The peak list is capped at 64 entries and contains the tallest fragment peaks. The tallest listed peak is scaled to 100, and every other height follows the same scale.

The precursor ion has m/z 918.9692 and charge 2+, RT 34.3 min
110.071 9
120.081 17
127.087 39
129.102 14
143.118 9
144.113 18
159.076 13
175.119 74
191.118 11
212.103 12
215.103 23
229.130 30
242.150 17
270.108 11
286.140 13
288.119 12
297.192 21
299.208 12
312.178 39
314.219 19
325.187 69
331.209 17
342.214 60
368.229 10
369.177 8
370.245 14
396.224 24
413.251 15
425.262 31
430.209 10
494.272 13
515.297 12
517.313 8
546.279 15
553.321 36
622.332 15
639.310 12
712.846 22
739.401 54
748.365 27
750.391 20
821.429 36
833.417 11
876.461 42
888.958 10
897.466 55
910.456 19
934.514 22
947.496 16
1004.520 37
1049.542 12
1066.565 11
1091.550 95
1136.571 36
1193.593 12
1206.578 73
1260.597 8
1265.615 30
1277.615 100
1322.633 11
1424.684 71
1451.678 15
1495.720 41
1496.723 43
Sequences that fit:
* [Carbamyl]-KGIAFADSGAHWQLHR 0.99
Mods: carbamylation on the N-terminus
Chemical formula: C82H121N27O22
Monoisotopic mass: 1835.9179 Da
Explained intensity: 68%
Bond coverage: 14 of 15
Protein: Steroid 17-alpha-hydroxylase/17,20 lyase (CYP17A1, P05093)
Protein positions: 110-125
Taxon: Homo sapiens
Measured neutral mass: 1835.924 Da
Order not shown by the fragments: K1-G2
Peak labels: 110.071 immonium H, 120.081 immonium F, 144.113 a1, 175.119 y1, 212.103 b2-NH3, 229.130 b2, 242.150 internal QL, 312.178 y2, 314.219 a3, 325.187 b3-NH3, 342.214 b3, 396.224 b4-NH3, 413.251 b4, 425.262 y3, 546.279 y9²⁺, 553.321 y4, 639.310 y11²⁺, 712.846 y12²⁺, 739.401 y5, 748.365 y13²⁺, 833.417 b8, 876.461 y6, 910.456 precursor-NH3²⁺, 947.496 y7, 1004.520 y8, 1091.550 y9, 1206.578 y10, 1260.597 y11-NH3, 1277.615 y11, 1424.684 y12, 1495.720 y13, 1496.723 y13 13C

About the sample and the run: Taxon: Homo sapiens. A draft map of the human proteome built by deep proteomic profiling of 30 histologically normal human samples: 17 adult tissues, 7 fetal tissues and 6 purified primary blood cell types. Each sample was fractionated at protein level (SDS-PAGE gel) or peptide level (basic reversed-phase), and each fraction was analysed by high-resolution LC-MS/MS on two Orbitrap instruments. Sample details: clinical group: histologically normal; time: adult; material: adrenal gland; extract: SDS-PAGE gel protein fractionation; method: gel fractionation, LTQ Orbitrap Velos; fraction: 06. The digesting enzyme was trypsin. Fragmentation used: HCD.